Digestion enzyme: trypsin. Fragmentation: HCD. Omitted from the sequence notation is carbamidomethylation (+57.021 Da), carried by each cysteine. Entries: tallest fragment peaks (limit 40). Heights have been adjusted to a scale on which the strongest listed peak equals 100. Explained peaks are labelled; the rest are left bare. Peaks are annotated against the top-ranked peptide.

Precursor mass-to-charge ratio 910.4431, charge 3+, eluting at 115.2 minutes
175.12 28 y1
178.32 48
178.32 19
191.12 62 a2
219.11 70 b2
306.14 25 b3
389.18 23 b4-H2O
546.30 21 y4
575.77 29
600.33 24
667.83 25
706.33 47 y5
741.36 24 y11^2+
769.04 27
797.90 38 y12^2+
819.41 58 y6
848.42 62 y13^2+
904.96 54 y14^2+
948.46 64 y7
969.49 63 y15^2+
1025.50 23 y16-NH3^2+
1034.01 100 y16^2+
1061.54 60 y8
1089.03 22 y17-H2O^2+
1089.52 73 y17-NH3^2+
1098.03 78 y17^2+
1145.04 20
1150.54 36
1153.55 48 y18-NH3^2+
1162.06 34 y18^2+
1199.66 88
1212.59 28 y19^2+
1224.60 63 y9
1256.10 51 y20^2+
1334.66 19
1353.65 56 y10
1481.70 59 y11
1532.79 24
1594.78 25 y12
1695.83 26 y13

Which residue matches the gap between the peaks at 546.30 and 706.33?
The spacing of 160.03 matches cysteine (C) with carbamidomethylation, whose residue mass is 160.03.

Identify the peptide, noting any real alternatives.
FASTQQEELTLQEYLELCKQDR [almost certain, 99%]

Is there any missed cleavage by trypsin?
1 skipped, after K19.